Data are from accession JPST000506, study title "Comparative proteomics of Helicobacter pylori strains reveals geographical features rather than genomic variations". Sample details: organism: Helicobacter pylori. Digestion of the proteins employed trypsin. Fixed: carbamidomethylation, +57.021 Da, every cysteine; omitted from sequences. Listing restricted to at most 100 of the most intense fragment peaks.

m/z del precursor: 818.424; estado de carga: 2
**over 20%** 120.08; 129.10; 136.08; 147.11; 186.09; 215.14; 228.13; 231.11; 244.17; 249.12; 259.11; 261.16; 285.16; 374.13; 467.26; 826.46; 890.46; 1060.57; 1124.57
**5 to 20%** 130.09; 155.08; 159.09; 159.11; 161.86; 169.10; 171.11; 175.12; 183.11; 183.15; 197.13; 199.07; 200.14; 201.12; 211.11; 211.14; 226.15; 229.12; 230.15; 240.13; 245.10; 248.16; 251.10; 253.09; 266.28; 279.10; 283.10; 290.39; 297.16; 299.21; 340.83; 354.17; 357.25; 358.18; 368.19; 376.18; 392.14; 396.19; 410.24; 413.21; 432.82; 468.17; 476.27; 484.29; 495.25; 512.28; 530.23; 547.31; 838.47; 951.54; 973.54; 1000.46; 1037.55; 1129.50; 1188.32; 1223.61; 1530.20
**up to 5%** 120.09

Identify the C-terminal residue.
Residue: lysine (K).

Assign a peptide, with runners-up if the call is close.
GGIGQVSFPM(ox)VADITK
Certainty: very high, 99%

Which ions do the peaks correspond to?
y1: 147.11
y2: 248.16
y4: 476.27
y5: 547.31
y8: 890.46
y9: 1037.55
y10: 1124.57
y11: 1223.61
b3: 228.13
b4: 285.16
b5: 413.21
b6: 512.28
y1-H2O: 129.10
y1-NH3: 130.09
y2-H2O: 230.15
y8-CH4SO: 826.46
y9-CH4SO: 973.54
y10-CH4SO: 1060.57
b5-NH3: 396.19
b6-NH3: 495.25
a3: 200.14
a6: 484.29
internal-PM(ox)VAD: 530.23
imm F: 120.08

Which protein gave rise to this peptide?
Alkyl hydroperoxide reductase C (ahpC, P56876, Helicobacter pylori), residues 92 to 107.

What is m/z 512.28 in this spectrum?
m/z 512.28 = b6; the first 6 residues (GGIGQV), charge 1+.

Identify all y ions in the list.
y1, y2, y4, y5, y8, y9, y10 and y11.

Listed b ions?
b3, b4, b5 and b6.